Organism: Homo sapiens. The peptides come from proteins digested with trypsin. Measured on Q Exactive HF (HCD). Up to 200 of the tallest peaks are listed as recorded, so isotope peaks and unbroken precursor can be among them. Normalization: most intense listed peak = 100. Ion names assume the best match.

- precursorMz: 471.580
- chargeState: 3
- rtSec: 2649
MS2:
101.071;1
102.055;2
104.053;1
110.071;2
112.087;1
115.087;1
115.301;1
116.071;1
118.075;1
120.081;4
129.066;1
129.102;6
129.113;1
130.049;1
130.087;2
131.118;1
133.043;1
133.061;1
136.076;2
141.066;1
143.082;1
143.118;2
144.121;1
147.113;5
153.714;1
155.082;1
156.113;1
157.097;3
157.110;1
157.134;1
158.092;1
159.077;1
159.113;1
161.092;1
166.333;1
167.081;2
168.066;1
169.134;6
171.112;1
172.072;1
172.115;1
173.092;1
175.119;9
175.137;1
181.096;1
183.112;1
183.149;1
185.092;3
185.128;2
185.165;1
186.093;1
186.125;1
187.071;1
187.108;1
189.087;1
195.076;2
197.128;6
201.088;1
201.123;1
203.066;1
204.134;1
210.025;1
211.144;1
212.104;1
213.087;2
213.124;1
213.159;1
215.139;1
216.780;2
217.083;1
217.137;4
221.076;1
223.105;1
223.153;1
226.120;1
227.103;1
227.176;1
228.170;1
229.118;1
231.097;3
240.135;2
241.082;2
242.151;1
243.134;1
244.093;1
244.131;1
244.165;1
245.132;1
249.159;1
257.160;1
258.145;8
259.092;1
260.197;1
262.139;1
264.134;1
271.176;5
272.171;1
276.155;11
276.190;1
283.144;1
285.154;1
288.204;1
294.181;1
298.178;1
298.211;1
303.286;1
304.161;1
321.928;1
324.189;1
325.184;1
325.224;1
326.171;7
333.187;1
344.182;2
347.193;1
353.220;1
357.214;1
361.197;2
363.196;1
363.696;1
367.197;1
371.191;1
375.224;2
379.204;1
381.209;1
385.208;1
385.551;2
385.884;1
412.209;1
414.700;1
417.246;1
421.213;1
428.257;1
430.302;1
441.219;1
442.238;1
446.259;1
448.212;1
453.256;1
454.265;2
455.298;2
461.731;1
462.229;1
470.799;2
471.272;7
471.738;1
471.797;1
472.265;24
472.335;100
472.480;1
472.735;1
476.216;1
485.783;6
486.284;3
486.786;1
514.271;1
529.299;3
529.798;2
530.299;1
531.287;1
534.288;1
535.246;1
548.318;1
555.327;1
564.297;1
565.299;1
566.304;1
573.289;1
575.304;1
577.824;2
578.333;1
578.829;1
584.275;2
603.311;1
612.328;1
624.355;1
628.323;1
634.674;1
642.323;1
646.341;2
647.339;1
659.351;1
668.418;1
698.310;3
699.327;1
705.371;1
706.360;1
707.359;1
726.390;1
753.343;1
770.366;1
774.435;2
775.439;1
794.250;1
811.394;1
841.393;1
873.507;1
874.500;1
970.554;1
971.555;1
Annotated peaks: 276.155 is y2, 258.145 is y2-H2O, 129.102 is y1-H2O, 485.783 is y9²⁺, 147.113 is y1, 529.299 is y10²⁺, 231.097 is a2, 486.284 is y9²⁺+i, 130.087 is y1-NH3, 774.435 is y7, 385.551 is y11³⁺, 241.082 is b2-H2O, 102.055 is a1, 646.341 is y6, 577.824 is y11²⁺, 529.798 is y10²⁺+i, 970.554 is y9, 385.884 is y11³⁺+i, 775.439 is y7+i, 446.259 is y4, 259.092 is b2, 347.193 is y3, 873.507 is y8, 971.555 is y9+i, 486.786 is y9²⁺+2i, 647.339 is y6+i, 575.304 is y5, 325.224 is int(PVK), 530.299 is y10²⁺+2i, 628.323 is y6-H2O, 379.204 is y7-NH3²⁺, 371.191 is int(AEVA)
Best hit: EEPSPVKAEVAEK, very strong, 99%
Molecular formula: C61H101N15O23
Monoisotopic mass: 1411.7195 Da
Bond coverage: 11 of 12
Source protein: Microtubule-associated protein 1B (MAP1B, P46821)
Position in protein: 611-623
Species: Homo sapiens
Order taken from the database: none